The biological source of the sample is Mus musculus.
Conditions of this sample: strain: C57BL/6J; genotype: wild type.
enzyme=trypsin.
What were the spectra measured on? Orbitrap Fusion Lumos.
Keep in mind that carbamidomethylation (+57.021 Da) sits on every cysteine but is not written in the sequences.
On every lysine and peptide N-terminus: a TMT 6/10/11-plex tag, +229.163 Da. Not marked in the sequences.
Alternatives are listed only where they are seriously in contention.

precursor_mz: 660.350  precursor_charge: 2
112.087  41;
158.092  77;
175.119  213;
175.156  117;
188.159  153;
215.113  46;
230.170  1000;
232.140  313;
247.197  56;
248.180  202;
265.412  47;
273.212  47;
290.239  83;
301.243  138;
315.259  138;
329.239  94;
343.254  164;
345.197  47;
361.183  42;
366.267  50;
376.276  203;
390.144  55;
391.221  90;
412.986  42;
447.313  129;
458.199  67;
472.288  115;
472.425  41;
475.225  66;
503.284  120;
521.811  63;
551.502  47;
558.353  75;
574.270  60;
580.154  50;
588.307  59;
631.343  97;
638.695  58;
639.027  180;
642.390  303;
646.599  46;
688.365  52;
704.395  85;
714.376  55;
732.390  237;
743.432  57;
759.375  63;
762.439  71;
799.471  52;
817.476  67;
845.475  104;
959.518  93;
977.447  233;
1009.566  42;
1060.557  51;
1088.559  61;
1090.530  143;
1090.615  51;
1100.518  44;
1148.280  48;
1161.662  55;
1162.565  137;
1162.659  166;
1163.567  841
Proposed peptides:
  LCQTLNEGR [0.99]
PTMs: only the fixed ones
Calculated monoisotopic mass: 1318.6866 Da
Matched intensity: 44%
From protein: Nesprin-2 (Syne2, Q6ZWQ0)
Fragment ions: 112.087 imm R-NH3, 158.092 y1-NH3, 175.119 y1, 215.113 y2-NH3, 230.170 whole tag, 232.140 y2, 315.259 a1, 343.254 b1, 361.183 y3, 390.144 int. CQT, 458.199 y4-NH3, 475.225 y4, 503.284 b2, 588.307 y5, 631.343 b3, 704.395 a4, 714.376 b4-H2O, 732.390 b4, 817.476 a5, 845.475 b5, 959.518 b6, 977.447 y8, 1060.557 a7, 1088.559 b7